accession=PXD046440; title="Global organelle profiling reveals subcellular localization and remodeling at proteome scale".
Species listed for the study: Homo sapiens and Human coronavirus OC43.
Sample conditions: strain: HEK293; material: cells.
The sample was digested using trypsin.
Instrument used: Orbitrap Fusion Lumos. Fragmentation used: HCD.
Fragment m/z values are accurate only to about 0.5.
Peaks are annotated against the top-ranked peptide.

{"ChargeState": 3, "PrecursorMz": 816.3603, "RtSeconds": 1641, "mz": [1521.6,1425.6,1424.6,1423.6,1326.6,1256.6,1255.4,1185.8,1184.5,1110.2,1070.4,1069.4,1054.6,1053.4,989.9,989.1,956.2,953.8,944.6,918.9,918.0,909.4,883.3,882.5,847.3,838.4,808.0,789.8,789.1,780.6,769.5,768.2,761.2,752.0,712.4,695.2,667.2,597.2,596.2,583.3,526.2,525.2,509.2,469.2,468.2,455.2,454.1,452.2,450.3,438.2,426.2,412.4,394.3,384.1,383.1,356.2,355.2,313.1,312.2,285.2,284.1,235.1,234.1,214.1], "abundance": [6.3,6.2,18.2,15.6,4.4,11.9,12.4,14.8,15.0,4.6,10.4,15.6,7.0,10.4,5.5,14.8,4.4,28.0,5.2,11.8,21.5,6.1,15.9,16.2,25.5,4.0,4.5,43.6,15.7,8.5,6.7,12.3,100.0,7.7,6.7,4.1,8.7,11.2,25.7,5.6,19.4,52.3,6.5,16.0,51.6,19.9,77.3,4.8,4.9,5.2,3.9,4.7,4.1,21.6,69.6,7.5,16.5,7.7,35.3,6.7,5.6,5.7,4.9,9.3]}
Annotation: 234.1 = y2, 468.2 = y4, 583.3 = y5, 768.2 = y7, 883.3 = y8, 1069.4 = y10, 1184.5 = y11, 1255.4 = y12, 1326.6 = y13, 1423.6 = y14, 712.4 = y14(2+), 761.2 = y15(2+), 789.1 = y16(2+), 847.3 = y17(2+), 882.5 = y18(2+), 918.0 = y19(2+), 953.8 = y20(2+), 989.1 = y21(2+), 450.3 = y4-18, 752.0 = y15-18(2+), 383.1 = b4-17, 454.1 = b5-17, 525.2 = b6-17, 596.2 = b7-17, 667.2 = b8-17, 384.1 = b4-17+i, 455.2 = b5-17+i, 469.2 = y4+i, 526.2 = b6-17+i, 597.2 = b7-17+i, 1070.4 = y10+i, 1256.6 = y12+i
Plausible peptides:
1. AQEAAAAAADGPPAADGEDGQDPHSK	medium, 80%
2. QAEAAAAAADGPPAADGEDGQDPHSK	very low, 20%
Neutral mass: 2446.059 Da